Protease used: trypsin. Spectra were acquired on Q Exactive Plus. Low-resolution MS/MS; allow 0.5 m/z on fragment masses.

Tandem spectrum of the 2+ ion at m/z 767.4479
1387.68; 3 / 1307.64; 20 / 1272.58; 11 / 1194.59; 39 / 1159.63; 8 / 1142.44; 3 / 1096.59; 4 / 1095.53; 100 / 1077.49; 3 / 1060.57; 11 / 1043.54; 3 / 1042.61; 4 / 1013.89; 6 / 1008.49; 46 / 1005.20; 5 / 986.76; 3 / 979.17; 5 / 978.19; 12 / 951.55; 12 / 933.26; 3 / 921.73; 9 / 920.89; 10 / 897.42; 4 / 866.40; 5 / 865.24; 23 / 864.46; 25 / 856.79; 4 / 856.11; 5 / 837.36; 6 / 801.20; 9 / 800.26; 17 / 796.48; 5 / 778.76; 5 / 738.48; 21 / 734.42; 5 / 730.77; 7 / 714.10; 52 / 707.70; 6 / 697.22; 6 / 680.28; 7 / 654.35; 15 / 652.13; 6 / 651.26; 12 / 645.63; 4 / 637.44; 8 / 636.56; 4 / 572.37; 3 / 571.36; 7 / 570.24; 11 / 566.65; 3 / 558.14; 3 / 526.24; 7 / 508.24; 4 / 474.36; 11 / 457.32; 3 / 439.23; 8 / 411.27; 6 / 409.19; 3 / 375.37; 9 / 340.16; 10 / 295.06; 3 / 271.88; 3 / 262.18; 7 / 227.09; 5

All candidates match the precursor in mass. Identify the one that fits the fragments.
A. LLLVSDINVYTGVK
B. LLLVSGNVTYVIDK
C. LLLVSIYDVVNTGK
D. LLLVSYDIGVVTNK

B fits best. For the b and y ions, the match counts are 10 for A, 23 for B, 10 for C and 11 for D.

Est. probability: 0.99
Annotation: [(262.18, "y2"), (375.37, "y3"), (474.36, "y4"), (637.44, "y5"), (738.48, "y6"), (837.36, "y7"), (951.55, "y8"), (1008.49, "y9"), (1095.53, "y10"), (1194.59, "y11"), (1307.64, "y12"), (654.35, "y12 2+"), (227.09, "b2"), (340.16, "b3"), (439.23, "b4"), (526.24, "b5"), (697.22, "b7"), (796.48, "b8"), (897.42, "b9"), (1060.57, "b10"), (1159.63, "b11"), (1272.58, "b12"), (1387.68, "b13"), (457.32, "y4-NH3"), (1077.49, "y10-H2O"), (508.24, "b5-H2O"), (680.28, "b7-NH3"), (1042.61, "b10-H2O"), (411.27, "a4"), (1096.59, "y10 iso1")]